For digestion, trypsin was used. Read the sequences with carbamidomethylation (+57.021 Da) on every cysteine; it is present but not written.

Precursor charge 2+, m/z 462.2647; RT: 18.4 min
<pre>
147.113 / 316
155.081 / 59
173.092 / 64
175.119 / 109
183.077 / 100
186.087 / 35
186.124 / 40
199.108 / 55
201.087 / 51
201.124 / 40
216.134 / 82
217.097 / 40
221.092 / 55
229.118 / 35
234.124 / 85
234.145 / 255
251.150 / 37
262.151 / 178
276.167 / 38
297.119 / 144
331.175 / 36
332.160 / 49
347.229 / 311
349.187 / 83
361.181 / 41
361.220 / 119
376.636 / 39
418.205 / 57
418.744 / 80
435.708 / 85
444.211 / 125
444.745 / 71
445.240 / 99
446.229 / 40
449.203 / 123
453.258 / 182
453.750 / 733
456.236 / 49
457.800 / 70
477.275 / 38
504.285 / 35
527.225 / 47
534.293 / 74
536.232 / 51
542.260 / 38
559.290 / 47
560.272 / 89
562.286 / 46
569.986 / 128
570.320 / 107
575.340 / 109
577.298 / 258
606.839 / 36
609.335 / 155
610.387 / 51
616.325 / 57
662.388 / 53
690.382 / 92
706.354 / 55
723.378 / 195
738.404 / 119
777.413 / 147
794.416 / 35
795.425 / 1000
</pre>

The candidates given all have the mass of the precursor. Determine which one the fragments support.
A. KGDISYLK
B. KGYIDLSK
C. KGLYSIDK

B
The matched b and y ions number 5 for A, 11 for B and 6 for C.

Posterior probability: 99%
Fragment matches: {"y7": 795.425, "parent-NH3^2": 453.750, "y1": 147.113, "y3": 347.229, "b5": 577.298, "y2": 234.145, "parent-H2O^2": 453.258, "b7": 777.413, "int(GYID)": 449.203, "y6": 738.404, "y5": 575.340, "b4-NH3": 445.240, "b6": 690.382, "b5-NH3": 560.272, "b3": 349.187, "y2-H2O": 216.134, "int(GY)": 221.092, "a6": 662.388, "b3-NH3": 332.160, "b5-H2O": 559.290, "b2": 186.124, "int(LS)": 201.124, "b3-H2O": 331.175, "int(ID)": 229.118}